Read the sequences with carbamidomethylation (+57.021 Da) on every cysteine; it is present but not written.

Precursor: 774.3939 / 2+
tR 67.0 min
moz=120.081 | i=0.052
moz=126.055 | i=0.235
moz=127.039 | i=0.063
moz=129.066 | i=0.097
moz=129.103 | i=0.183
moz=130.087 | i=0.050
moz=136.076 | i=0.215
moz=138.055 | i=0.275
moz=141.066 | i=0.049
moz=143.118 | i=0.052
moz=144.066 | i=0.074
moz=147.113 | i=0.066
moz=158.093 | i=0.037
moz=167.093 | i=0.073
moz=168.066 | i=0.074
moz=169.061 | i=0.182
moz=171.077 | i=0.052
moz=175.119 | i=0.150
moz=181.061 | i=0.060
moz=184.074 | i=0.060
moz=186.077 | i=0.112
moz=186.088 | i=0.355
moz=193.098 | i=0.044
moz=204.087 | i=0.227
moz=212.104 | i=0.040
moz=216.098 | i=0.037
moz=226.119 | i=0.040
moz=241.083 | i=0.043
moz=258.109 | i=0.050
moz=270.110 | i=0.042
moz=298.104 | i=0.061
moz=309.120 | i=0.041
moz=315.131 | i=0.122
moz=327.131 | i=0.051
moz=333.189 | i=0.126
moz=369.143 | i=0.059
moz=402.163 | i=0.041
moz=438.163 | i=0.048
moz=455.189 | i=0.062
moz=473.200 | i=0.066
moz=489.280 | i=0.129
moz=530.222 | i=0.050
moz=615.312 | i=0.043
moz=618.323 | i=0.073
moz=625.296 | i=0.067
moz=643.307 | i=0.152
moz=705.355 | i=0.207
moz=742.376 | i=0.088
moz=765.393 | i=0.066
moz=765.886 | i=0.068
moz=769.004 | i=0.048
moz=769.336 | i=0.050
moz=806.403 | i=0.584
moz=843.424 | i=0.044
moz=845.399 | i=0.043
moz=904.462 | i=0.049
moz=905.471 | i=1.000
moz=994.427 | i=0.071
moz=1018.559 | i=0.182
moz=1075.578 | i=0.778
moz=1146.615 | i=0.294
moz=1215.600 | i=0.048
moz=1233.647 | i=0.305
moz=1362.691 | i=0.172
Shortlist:
1. GQESAGIVTSEGVSAR - 0.99
Formula: C62H106N20O26
Monoisotopic mass: 1546.7587 Da
Explained intensity: 67%
Bonds covered: 12 of 15
Precursor neutral mass: 1546.773 Da
Order taken from the database: G1-Q2, G12-V13, S14-A15
Explained peaks:
moz=120.081 | i=0.052 | id=?
moz=126.055 | i=0.235 | id=?
moz=127.039 | i=0.063 | id=?
moz=129.066 | i=0.097 | id=internal AG
moz=129.103 | i=0.183 | id=?
moz=130.087 | i=0.050 | id=?
moz=136.076 | i=0.215 | id=?
moz=138.055 | i=0.275 | id=?
moz=141.066 | i=0.049 | id=?
moz=143.118 | i=0.052 | id=?
moz=144.066 | i=0.074 | id=?
moz=147.113 | i=0.066 | id=?
moz=158.093 | i=0.037 | id=a2
moz=167.093 | i=0.073 | id=?
moz=168.066 | i=0.074 | id=?
moz=169.061 | i=0.182 | id=b2-NH3
moz=171.077 | i=0.052 | id=?
moz=175.119 | i=0.150 | id=y1
moz=181.061 | i=0.060 | id=?
moz=184.074 | i=0.060 | id=?
moz=186.077 | i=0.112 | id=?
moz=186.088 | i=0.355 | id=b2
moz=193.098 | i=0.044 | id=?
moz=204.087 | i=0.227 | id=?
moz=212.104 | i=0.040 | id=?
moz=216.098 | i=0.037 | id=internal SAG
moz=226.119 | i=0.040 | id=?
moz=241.083 | i=0.043 | id=?
moz=258.109 | i=0.050 | id=internal QE
moz=270.110 | i=0.042 | id=?
moz=298.104 | i=0.061 | id=b3-NH3
moz=309.120 | i=0.041 | id=?
moz=315.131 | i=0.122 | id=b3
moz=327.131 | i=0.051 | id=?
moz=333.189 | i=0.126 | id=y3
moz=369.143 | i=0.059 | id=?
moz=402.163 | i=0.041 | id=b4
moz=438.163 | i=0.048 | id=?
moz=455.189 | i=0.062 | id=b5-H2O
moz=473.200 | i=0.066 | id=b5
moz=489.280 | i=0.129 | id=y5
moz=530.222 | i=0.050 | id=b6
moz=615.312 | i=0.043 | id=a7
moz=618.323 | i=0.073 | id=y6
moz=625.296 | i=0.067 | id=b7-H2O
moz=643.307 | i=0.152 | id=b7
moz=705.355 | i=0.207 | id=y7
moz=742.376 | i=0.088 | id=b8
moz=765.393 | i=0.066 | id=?
moz=765.886 | i=0.068 | id=?
moz=769.004 | i=0.048 | id=?
moz=769.336 | i=0.050 | id=?
moz=806.403 | i=0.584 | id=y8
moz=843.424 | i=0.044 | id=b9
moz=845.399 | i=0.043 | id=?
moz=904.462 | i=0.049 | id=?
moz=905.471 | i=1.000 | id=y9
moz=994.427 | i=0.071 | id=?
moz=1018.559 | i=0.182 | id=y10
moz=1075.578 | i=0.778 | id=y11
moz=1146.615 | i=0.294 | id=y12
moz=1215.600 | i=0.048 | id=b13
moz=1233.647 | i=0.305 | id=y13
moz=1362.691 | i=0.172 | id=y14

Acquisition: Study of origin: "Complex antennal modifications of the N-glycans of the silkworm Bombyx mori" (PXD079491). In terms of species, the sample is from Bombyx mori. Sample details: extract: HILIC glycopeptide enrichment, trypsin in-solution digest. Proteolysis: trypsin. Data were collected with HCD fragmentation on Q Exactive HF.